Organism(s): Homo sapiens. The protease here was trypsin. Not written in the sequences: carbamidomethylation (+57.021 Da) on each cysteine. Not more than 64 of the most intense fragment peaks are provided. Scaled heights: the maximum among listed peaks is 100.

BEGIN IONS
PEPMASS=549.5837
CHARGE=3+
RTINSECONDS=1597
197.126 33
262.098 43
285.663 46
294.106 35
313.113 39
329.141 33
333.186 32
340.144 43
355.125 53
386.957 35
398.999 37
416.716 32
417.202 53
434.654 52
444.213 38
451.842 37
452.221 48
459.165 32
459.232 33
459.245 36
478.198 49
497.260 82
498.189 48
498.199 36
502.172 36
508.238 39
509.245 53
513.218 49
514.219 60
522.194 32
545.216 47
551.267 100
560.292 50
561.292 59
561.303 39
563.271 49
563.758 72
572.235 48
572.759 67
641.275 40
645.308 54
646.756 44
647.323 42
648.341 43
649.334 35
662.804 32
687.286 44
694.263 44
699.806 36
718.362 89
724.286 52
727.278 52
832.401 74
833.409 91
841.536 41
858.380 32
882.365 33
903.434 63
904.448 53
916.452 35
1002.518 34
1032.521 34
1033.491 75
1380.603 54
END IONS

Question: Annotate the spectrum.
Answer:
b3-H2O: 340.144
y8²⁺: 452.221
y3: 459.245
y9-NH3²⁺: 508.238
y4: 560.292
y5: 647.323
y6: 718.362
b6-NH3: 727.278
y7: 832.401
y8: 903.434

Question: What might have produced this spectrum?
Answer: EIDEQEANASTFHR
Probability correct: 99%

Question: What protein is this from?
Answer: E3 ubiquitin-protein ligase HERC2 (HERC2, O95714), residues 970 to 983.